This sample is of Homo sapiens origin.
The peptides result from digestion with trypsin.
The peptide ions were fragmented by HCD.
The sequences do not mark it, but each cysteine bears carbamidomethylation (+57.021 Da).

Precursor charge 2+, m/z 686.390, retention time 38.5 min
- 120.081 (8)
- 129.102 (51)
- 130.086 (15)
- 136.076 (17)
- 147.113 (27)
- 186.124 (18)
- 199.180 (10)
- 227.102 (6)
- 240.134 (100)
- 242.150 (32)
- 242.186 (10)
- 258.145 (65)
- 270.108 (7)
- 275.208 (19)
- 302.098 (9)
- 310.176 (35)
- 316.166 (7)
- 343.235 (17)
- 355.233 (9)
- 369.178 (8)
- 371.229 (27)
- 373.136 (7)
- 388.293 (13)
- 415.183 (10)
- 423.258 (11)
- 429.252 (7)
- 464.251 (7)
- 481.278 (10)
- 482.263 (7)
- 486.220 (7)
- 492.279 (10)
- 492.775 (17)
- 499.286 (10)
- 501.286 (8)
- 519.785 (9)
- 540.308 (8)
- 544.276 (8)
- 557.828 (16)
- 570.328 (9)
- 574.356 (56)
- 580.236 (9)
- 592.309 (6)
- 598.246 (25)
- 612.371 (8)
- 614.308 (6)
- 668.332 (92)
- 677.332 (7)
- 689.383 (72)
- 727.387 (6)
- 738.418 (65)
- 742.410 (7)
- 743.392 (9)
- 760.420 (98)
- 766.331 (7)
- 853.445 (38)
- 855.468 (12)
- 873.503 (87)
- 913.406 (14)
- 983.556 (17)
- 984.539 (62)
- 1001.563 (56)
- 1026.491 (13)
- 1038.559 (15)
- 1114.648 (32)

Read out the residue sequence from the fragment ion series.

Taking the precursor at m/z 686.390 with its charge of 2+, we get a neutral mass of 1370.765 Da.

In the y series, reading runs from the C-terminus and begins at water plus a proton (19.018):
y1 147.113: +128.095 = K
y2 275.208: +128.095 = K
y3 388.293: +113.085 = L/I
y 574.356: +186.063 = a gap that may be W, or A + D, or E + G (this step gives no order)
y 689.383: +115.027 = maybe D
y 760.420: +71.037 = A
y 873.503: +113.083 = L/I
y 1001.563: +128.060 = Q
y 1114.648: +113.085 = L/I
Delta (MH+ - last y): 257.12 = a gap that may be A + W, or E + K (this step gives no order)

b series, N-terminal end first, starting from the mass of a proton (1.007):
b 258.145: +257.138 = a gap that may be E + K, or R + T (this step gives no order)
b 371.229: +113.084 = L/I
b 499.286: +128.057 = Q
b 612.371: +113.085 = L/I

Result: [257.138]LQLA[115.027][186.063]LKK, incomplete where a mass is shown. Leu and Ile weigh the same, so both are written L.

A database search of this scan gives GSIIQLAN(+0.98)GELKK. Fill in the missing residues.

257.138: GSI, 257.138 by calculation
115.027: N(+0.98), 115.027 by calculation
186.063: GE, 186.064 by calculation
Its calculated mass is 1370.777 Da, and the precursor gives 1370.765.

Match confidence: fairly confident, 90%
Labelled peaks:
b_3-H2O: 240.134
y_7: 760.420
y_8: 873.503
y_6: 689.383
b_3: 258.145
y_9-NH3: 984.539
y_5: 574.356
y_9: 1001.563
y_1-H2O: 129.102
y_10: 1114.648
int(IQ): 242.150
b_4: 371.229
y_1: 147.113
y_2: 275.208
y_9-H2O: 983.556
y_9-NH3++: 492.775
a_4: 343.235
y_10++: 557.828
y_1-NH3: 130.086
y_3: 388.293
b_5-H2O: 481.278
int(N(+0.98)GEL): 415.183
int(LK): 242.186
b_5: 499.286
y_9-H2O++: 492.279
int(IIQ): 355.233
int(N(+0.98)GE): 302.098
y_7-NH3: 743.392
y_9++: 501.286
b_6: 612.371
int(AN(+0.98)GE): 373.136
b_5-NH3: 482.263
y_7-H2O: 742.410